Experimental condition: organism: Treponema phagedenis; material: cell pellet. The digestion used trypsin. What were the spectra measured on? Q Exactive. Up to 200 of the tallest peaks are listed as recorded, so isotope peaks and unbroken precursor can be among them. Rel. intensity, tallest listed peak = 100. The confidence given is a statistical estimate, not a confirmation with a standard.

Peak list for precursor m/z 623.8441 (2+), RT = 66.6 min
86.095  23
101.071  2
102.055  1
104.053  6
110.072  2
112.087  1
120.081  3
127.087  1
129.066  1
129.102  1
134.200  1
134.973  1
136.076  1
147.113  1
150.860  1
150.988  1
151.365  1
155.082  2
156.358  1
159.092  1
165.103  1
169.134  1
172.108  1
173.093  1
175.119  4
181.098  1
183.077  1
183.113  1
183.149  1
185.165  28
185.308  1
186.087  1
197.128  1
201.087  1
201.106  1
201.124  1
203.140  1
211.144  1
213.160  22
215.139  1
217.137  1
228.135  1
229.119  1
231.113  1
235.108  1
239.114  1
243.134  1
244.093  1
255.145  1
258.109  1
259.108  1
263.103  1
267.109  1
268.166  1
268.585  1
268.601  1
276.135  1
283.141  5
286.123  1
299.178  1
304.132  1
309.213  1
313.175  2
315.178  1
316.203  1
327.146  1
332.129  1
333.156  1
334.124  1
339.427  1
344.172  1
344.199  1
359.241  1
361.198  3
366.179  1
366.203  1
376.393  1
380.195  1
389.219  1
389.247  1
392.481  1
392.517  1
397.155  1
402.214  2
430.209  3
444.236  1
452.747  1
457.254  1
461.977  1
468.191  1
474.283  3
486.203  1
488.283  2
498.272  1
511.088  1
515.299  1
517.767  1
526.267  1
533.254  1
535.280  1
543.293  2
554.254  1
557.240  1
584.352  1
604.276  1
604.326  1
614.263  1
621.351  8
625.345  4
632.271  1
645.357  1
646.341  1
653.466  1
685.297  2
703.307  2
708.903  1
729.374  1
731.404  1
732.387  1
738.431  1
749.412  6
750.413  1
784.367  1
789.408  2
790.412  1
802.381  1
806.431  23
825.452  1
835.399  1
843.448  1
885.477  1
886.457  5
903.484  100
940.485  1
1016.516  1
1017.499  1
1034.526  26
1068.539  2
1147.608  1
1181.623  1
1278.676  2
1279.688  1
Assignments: 175.119 y1 | 361.198 y2 | 474.283 y3 | 621.351 y4 | 749.412 y5 | 806.431 y6 | 903.484 y7 | 1034.526 y8 | 517.767 y8^2+ | 1147.608 y9 | 213.160 b2 | 344.199 b3 | 498.272 b5 | 344.172 y2-NH3 | 457.254 y3-NH3 | 604.326 y4-NH3 | 732.387 y5-NH3 | 789.408 y6-NH3 | 886.457 y7-NH3 | 1017.499 y8-NH3 | 185.165 a2 | 316.203 a3 | 127.087 internal-PG-CO | 155.082 internal-PG | 186.087 internal-GQ | 276.135 internal-QF | 283.141 internal-PGQ | 286.123 internal-MPG | 333.156 internal-GQF | 389.219 internal-QFL | 430.209 internal-PGQF | 543.293 internal-PGQFL | 729.374 internal-PGQFLW | 86.095 L/I immonium | 101.071 Q immonium | 104.053 M immonium | 112.087 R-NH3 immonium | 120.081 F immonium | 159.092 W immonium | 750.413 y5 isotope | 790.412 y6-NH3 isotope
Best match: VIMPGQFLWR
How sure: 0.99
Other possibilities: -
Mods: none
Molecular formula: C60H91N15O12S
Calculated monoisotopic mass: 1245.6692 Da
Precursor error: +3.5 ppm
Intensity explained: 82%
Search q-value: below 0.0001
Protein match: Band 7 domain-containing protein (FUT82_07710, A0A0B7H018)
Position in protein: 50-59
Observed mass: 1245.674 Da
Order taken from the database: none